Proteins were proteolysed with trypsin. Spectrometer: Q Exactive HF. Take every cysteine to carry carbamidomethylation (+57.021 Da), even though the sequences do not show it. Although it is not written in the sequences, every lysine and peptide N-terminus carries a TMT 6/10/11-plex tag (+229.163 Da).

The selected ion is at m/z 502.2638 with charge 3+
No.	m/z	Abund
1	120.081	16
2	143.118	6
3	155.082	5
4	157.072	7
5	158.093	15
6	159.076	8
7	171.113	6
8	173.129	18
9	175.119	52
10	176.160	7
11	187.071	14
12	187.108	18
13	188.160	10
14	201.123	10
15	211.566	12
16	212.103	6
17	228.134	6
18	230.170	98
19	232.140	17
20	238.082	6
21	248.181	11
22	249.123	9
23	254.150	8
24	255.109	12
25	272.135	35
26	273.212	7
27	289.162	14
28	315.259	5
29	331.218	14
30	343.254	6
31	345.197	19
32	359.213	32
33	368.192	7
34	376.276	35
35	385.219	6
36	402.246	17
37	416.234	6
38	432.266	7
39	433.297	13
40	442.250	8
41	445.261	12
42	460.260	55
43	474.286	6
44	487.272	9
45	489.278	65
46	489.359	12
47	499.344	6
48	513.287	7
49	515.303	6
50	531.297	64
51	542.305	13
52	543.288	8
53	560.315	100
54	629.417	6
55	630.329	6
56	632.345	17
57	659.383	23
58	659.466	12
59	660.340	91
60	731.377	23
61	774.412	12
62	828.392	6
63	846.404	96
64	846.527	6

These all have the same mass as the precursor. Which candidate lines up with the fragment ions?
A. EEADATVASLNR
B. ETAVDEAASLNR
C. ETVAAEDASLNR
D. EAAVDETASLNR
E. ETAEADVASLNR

(E)
Matched b and y fragment ions: 9 for A, 8 for B, 7 for C, 6 for D and 13 for E.

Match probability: 0.99
Annotation: 175.119 = y1 | 289.162 = y2 | 402.246 = y3 | 489.278 = y4 | 560.315 = y5 | 659.383 = y6 | 774.412 = y7 | 359.213 = b1 | 460.260 = b2 | 531.297 = b3 | 660.340 = b4 | 731.377 = b5 | 846.404 = b6 | 158.093 = y1-NH3 | 272.135 = y2-NH3 | 385.219 = y3-NH3 | 542.305 = y5-H2O | 543.288 = y5-NH3 | 442.250 = b2-H2O | 513.287 = b3-H2O | 828.392 = b6-H2O | 331.218 = a1 | 432.266 = a2 | 632.345 = a4 | 143.118 = internal-VA-CO | 159.076 = internal-AS | 171.113 = internal-VA | 173.129 = internal-SL-CO | 187.071 = internal-AD | 201.123 = internal-SL | 228.134 = internal-LN | 230.170 = cleaved tag